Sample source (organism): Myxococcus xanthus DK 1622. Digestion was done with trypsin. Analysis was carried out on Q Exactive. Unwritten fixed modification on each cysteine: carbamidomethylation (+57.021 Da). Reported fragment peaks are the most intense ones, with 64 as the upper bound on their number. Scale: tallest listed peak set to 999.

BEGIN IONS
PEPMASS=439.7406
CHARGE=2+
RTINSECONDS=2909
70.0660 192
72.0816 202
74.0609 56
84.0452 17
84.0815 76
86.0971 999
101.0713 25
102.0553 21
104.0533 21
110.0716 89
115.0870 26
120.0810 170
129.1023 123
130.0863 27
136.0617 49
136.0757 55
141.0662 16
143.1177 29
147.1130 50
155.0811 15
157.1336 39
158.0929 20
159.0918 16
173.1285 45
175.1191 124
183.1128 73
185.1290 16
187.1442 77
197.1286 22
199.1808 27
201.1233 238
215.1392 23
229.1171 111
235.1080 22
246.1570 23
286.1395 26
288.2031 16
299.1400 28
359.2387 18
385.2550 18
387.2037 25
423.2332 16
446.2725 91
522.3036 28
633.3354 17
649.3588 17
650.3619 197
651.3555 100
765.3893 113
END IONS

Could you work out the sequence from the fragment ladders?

The precursor ion at m/z 439.7406 carries charge 2+, so its neutral mass is 877.467 Da.

Start at 19.018 (water plus a proton) and follow the y series from the C-terminus:
y1 175.1191: +156.1013 = R
y2 246.1570: +71.0379 = A
y3 359.2387: +113.0817 = L/I
y4 446.2725: +87.0338 = S
y6 650.3619: +204.0894 = a gap, perhaps F + G
y7 765.3893: +115.0274 = D
Last y ion to MH+: 113.08 = L/I

With a proton (1.007) as the starting point, the b ladder from the N-terminus reads:
b2 229.1171: +228.1098 = a gap, perhaps D + L/I, or E + V, or M + P
b3 286.1395: +57.0224 = G

Across the two ladders, b 286.1395 to the complement of y 446.2725: 147.07 = F

LDGFSLAR, calculated mass 877.466 Da, is the peptide that was matched. The mass differences alone cannot distinguish L from I.

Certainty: almost certain
Identified fragments:
y1	175.1191
y2	246.1570
y3	359.2387
y4	446.2725
y6	650.3619
y7	765.3893
b2	229.1171
b3	286.1395
y1-NH3	158.0929
a2	201.1233
int(LA-CO)	157.1336
int(LA)	185.1290
int(FS)	235.1080
imm. L/I	86.0971
imm. F	120.0810